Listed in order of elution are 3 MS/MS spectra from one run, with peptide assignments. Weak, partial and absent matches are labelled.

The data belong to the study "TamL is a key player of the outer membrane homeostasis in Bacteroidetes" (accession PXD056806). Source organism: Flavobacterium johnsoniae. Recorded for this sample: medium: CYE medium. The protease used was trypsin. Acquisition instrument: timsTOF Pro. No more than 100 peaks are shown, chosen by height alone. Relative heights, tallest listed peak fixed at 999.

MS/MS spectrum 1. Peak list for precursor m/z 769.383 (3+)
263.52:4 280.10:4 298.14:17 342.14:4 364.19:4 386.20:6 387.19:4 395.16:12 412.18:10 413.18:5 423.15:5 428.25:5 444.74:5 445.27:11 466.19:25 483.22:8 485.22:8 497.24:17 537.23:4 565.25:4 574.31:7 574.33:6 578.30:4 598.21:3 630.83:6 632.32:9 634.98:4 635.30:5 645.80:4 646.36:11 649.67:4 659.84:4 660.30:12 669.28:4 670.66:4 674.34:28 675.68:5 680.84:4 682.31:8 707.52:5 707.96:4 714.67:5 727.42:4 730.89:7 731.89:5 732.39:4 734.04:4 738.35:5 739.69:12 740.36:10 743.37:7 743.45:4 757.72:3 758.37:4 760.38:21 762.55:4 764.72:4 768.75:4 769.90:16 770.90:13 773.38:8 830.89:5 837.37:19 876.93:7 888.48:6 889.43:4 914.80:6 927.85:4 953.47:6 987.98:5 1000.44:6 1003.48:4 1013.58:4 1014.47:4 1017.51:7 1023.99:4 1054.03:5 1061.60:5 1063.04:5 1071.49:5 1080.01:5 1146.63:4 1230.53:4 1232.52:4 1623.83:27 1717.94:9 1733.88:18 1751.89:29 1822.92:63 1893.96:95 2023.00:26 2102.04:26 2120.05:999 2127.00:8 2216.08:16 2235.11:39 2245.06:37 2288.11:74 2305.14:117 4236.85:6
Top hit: no reliable match
A peptide near this m/z would explain some peaks: ANPEAAQYISDKEKDAELNAK [z=3] - 412.18 is b4; 483.22 is b5; 682.31 is b7; 760.38 is y7; 888.48 is y8; 1623.83 is y14; 1751.89 is y15; 1822.92 is y16; 1893.96 is y17; 2023.00 is y18; 2120.05 is y19

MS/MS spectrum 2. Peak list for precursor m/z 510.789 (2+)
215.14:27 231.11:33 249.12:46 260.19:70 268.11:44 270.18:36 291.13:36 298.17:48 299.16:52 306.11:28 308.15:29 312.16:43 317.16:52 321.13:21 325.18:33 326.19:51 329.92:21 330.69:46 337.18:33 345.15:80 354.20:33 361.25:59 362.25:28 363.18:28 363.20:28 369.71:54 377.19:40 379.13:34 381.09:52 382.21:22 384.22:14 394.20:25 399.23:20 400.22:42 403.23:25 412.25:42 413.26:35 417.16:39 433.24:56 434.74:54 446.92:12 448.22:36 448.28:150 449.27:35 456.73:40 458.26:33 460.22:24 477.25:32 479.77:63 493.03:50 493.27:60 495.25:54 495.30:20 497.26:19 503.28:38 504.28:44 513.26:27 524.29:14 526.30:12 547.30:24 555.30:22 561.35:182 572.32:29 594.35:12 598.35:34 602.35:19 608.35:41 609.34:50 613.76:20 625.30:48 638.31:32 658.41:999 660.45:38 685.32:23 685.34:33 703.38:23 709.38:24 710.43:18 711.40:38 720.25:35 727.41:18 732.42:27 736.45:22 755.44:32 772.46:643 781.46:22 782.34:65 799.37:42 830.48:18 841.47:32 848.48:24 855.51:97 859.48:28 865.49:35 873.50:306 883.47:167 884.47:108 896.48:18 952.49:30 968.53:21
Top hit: no reliable match

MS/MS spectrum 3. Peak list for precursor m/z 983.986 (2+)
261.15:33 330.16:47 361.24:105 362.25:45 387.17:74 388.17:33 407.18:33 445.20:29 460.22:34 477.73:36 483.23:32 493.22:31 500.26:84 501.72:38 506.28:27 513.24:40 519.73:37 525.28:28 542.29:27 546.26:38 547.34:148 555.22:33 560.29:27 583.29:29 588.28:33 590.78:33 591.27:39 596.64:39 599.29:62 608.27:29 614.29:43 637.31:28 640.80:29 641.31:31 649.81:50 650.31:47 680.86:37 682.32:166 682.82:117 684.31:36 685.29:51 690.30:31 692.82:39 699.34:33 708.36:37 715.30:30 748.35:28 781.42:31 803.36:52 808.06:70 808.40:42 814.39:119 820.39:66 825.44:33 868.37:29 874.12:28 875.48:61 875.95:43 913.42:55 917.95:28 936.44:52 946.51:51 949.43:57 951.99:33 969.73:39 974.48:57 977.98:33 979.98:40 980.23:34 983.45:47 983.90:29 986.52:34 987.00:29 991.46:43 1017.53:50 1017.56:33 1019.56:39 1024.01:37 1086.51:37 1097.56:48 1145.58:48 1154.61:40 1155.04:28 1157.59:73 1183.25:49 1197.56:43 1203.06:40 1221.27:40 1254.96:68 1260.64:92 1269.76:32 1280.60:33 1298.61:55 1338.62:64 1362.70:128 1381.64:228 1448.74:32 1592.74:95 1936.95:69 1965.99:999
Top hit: no confident match
A peptide near this m/z would explain some peaks: GM[+15.9949]ISLSTNEAADNVSVTLK [z=2] - 361.24 is y3; 547.34 is y5; 820.39 is b8; 875.48 is y8; 946.51 is y9; 949.43 is b9; 1017.56 is y10; 1260.64 is y12